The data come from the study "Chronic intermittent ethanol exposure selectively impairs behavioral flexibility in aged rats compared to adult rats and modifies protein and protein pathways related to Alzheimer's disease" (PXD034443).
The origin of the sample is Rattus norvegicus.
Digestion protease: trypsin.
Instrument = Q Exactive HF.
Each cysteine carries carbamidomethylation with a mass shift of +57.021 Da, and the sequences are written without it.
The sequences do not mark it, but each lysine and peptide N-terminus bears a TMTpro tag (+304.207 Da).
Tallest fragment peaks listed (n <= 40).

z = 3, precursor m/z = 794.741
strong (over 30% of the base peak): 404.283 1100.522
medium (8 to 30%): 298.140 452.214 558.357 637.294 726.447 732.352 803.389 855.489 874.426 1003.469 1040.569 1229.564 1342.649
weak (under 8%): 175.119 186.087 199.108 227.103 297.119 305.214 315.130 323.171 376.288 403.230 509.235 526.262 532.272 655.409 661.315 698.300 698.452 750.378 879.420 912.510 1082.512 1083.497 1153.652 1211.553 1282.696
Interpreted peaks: y(1)+ at 175.119 | int(GQ) at 186.087 | int(EP-CO) at 199.108 | int(EP) at 227.103 | int(EGQ-H2O) at 297.119 | int(PAE) at 298.140 | cleaved tag at 305.214 | int(EGQ) at 315.130 | int(PGPA) at 323.171 | a(1)+ at 376.288 | y(3)+ at 403.230 | b(1)+ at 404.283 | int(PGPAE) at 452.214 | int(PGPAEG) at 509.235 | y(4)+ at 532.272 | b(3)+ at 558.357 | b(4)+ at 655.409 | y(5)+ at 661.315 | a(5)+ at 698.452 | b(5)+ at 726.447 | y(6)+ at 732.352 | y(7)+ at 803.389 | b(6)+ at 855.489 | y(8)+ at 874.426 | b(7)+ at 912.510 | y(9)+ at 1003.469 | b(8)+ at 1040.569 | y(10)-H2O+ at 1082.512 | y(10)-NH3+ at 1083.497 | y(10)+ at 1100.522 | b(9)+ at 1153.652 | y(11)-H2O+ at 1211.553 | y(11)+ at 1229.564 | b(10)+ at 1282.696 | y(12)+ at 1342.649
Candidates: {"VPGPAEGQLEPEAAAEEVER": 0.99}
Elemental formula: C96[13C]7H165N25[15N]2O37
Calculated mass: 2381.2035 Da
Backbone bonds with an ion: 17 of 19
Order taken from the database: P2-G3, V18-E19